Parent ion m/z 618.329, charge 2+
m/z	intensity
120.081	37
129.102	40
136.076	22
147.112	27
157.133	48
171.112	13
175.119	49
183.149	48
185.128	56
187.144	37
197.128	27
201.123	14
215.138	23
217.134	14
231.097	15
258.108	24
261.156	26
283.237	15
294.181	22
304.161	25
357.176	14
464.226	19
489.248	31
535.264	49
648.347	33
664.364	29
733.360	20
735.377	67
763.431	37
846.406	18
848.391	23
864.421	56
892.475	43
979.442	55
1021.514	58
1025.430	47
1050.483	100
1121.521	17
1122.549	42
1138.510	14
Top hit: LTEEVEQIFK, probability 0.99
Chemical formula: C56H90N12O19; Intensity explained: 29%; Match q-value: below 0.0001; Neutral mass: 1234.643 Da
Labelled peaks:
* 120.081 = imm(F)
* 129.102 = y1-18
* 147.112 = y1
* 187.144 = a2
* 197.128 = b2-18
* 215.138 = b2
* 294.181 = y2
* 357.176 = VEQ internal
* 664.364 = y5
* 763.431 = y6
* 892.475 = y7
* 1021.514 = y8

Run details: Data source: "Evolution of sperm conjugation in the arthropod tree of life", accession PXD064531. Sample details: organism: Cuerna striata; material: spermatostyles (pooled from several males); extract: SDS-PAGE gel slice, in-gel tryptic digest; fraction: gel slice 2. Proteins were digested with trypsin. Instrument used: Orbitrap Fusion Lumos.